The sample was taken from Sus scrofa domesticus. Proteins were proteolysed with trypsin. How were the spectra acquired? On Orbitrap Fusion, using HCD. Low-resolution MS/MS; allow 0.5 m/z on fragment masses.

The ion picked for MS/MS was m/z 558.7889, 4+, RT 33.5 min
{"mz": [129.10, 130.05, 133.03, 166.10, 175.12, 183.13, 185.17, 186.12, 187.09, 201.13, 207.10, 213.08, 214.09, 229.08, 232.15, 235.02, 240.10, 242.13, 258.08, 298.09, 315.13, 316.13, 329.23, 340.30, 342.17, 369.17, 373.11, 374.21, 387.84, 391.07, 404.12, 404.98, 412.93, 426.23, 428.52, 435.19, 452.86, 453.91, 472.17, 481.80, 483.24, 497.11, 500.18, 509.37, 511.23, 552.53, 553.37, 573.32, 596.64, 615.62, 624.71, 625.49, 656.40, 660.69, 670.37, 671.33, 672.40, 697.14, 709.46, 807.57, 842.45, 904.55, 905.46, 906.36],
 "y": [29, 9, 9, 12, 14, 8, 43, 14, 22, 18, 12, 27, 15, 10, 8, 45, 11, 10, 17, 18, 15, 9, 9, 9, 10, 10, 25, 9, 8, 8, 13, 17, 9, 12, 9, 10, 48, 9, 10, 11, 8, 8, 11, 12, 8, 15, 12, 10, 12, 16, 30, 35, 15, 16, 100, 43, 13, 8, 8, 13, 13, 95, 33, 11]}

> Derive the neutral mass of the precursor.
2231.126 Da, where the mass equals 4 times (m/z − 1.00728).

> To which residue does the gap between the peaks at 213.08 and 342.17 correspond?
The separation is 129.09, consistent with glutamate (E) at residue mass 129.04.

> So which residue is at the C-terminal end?
Arginine (R).

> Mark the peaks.
175.12,y1
185.17,a2
213.08,b2
342.17,b3
373.11,y3
374.21,y3 isotope
452.86,y8++
472.17,y4
573.32,y5
596.64,y11++
624.71,y12++
656.40,b6
660.69,y13++
670.37,y6
671.33,y6 isotope
807.57,y7
842.45,b8
904.55,y8
905.46,y8 isotope

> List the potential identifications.
1. LVEGEQADAAGSSLPHPTVPTR (confidence 99%)

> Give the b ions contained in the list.
b2, b3, b6 and b8.

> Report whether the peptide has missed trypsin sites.
There are none.

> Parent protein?
GIPC PDZ domain containing family member 2 (GIPC2, A0A4X1UTB4), residues 19 to 40 (other genes whose proteins hold it: 2).

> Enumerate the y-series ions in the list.
y1, y3, y4, y5, y6, y7, y8, y11, y12 and y13.